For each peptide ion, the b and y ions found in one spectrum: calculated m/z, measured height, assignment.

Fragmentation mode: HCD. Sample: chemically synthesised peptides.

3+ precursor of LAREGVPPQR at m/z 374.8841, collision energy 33
175.119 (28%) y1+
185.128 (1%) b2+
200.619 (7%) y3++
249.145 (40%) y4++
264.150 (1%) b5++
298.679 (1%) y5++
303.178 (7%) y2+
341.230 (5%) b3+
400.230 (100%) y3+
469.762 (1%) y8++
470.272 (5%) b4+
497.283 (72%) y4+
505.281 (8%) y9++
527.294 (43%) b5+
596.352 (1%) y5+
626.362 (29%) b6+
653.373 (1%) y6+
782.416 (1%) y7+

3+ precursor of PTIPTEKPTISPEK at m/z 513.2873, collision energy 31
147.113 (9%) y1+
199.108 (32%) b2+
276.155 (1%) y2+
312.192 (8%) b3+
373.208 (14%) y3+
386.216 (18%) y7++
450.263 (4%) y8++
460.240 (13%) y4+
510.292 (1%) b5+
565.309 (8%) y10++
573.324 (5%) y5+
613.835 (100%) y11++
670.377 (18%) y12++
674.372 (7%) y6+
720.901 (8%) y13++
767.430 (5%) b7+
771.425 (47%) y7+
899.520 (4%) y8+
1028.562 (4%) y9+
1129.610 (4%) y10+
1226.663 (6%) y11+

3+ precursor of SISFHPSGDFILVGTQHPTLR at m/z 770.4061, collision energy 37
175.119 (16%) y1+
201.123 (14%) b2+
288.155 (3%) b3+
288.203 (3%) y2+
312.185 (8%) y5++
455.249 (8%) y8++
486.303 (65%) y4+
504.783 (5%) y9++
572.283 (34%) b5+
623.362 (30%) y5+
669.336 (2%) b6+
751.421 (15%) y6+
852.469 (20%) y7+
869.468 (3%) y16++
909.490 (100%) y8+
928.416 (36%) b9+
1008.559 (65%) y9+
1075.484 (59%) b10+
1121.643 (40%) y10+
1188.568 (39%) b11+
1234.727 (3%) y11+
1301.652 (11%) b12+
1400.721 (2%) b13+

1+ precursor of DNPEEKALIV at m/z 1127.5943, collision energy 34
230.077 (27%) b2+
231.170 (1%) y2+
327.130 (11%) b3+
456.173 (32%) b4+
543.386 (14%) y5+
585.215 (35%) b5+
672.429 (3%) y6+
713.310 (12%) b6+
784.347 (100%) b7+
897.431 (45%) b8+
898.524 (4%) y8+
1010.515 (8%) b9+

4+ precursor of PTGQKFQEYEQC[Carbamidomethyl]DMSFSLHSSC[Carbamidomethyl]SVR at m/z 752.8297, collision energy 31
175.119 (40%) y1+
199.108 (31%) b2+
384.188 (25%) b4+
416.690 (35%) y7++
458.730 (15%) b8++
512.283 (17%) b5+
516.748 (18%) y9++
521.250 (11%) y4+
540.261 (20%) b9++
590.282 (14%) y10++
604.783 (21%) b10++
608.282 (26%) y5+
633.798 (28%) y11++
659.351 (12%) b6+
668.812 (11%) b11++
695.314 (100%) y6+
699.319 (34%) y12++
748.827 (20%) b12++
756.832 (42%) y13++
787.410 (16%) b7+
832.373 (99%) y7+
836.847 (66%) y14++
900.877 (21%) y15++
916.452 (23%) b8+
937.404 (14%) y23+++
945.457 (26%) y8+
965.398 (42%) y16++
1032.489 (41%) y9+
1046.930 (16%) y17++
1179.557 (22%) y10+
1266.590 (18%) y11+

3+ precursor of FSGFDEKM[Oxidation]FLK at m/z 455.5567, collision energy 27
147.113 (13%) y1+
235.108 (13%) b2+
260.197 (4%) y2+
292.129 (3%) b3+
341.701 (1%) y5++
406.223 (10%) y6++
407.265 (3%) y3+
439.198 (1%) b4+
463.736 (8%) y7++
479.702 (1%) b8++
537.270 (9%) y8++
553.237 (1%) b9++
554.225 (2%) b5+
554.301 (4%) y4+
565.781 (56%) y9++
609.297 (100%) y10++
682.396 (3%) y5+
926.465 (5%) y7+
958.398 (2%) b8+
1073.534 (1%) y8+
1105.466 (1%) b9+

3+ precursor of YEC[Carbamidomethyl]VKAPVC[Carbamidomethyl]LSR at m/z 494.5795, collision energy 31
175.119 (32%) y1+
262.151 (7%) y2+
268.136 (7%) y4++
293.113 (28%) b2+
366.197 (19%) y6++
375.235 (17%) y3+
376.176 (1%) b6++
424.702 (7%) b7++
453.144 (12%) b3+
465.763 (27%) y8++
515.297 (6%) y9++
535.266 (66%) y4+
595.313 (79%) y10++
634.334 (14%) y5+
659.834 (49%) y11++
680.307 (2%) b5+
731.387 (100%) y6+
751.344 (7%) b6+
802.424 (67%) y7+
930.519 (29%) y8+
947.466 (2%) b8+
1029.587 (4%) y9+

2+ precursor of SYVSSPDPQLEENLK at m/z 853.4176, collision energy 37
147.113 (7%) y1+
251.103 (100%) b2+
260.197 (5%) y2+
350.171 (14%) b3+
374.240 (10%) y3+
437.203 (3%) b4+
485.764 (10%) y8++
503.282 (15%) y4+
632.325 (16%) y5+
728.370 (3%) y13++
745.409 (16%) y6+
873.468 (3%) y7+
970.520 (57%) y8+
1085.547 (4%) y9+
1182.600 (12%) y10+
1269.632 (3%) y11+
1356.664 (4%) y12+

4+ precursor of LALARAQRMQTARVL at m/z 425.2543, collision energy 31
132.102 (4%) y1+
185.128 (4%) b2+
231.170 (1%) y2+
387.271 (1%) y3+
443.923 (1%) y11+++
467.602 (15%) y12+++
505.296 (60%) y13+++
506.298 (5%) b9++
522.972 (1%) b14+++
528.975 (100%) y14+++
551.811 (1%) y9++
559.356 (2%) y5+
587.330 (2%) y10++
687.415 (1%) y6+
818.455 (1%) y7+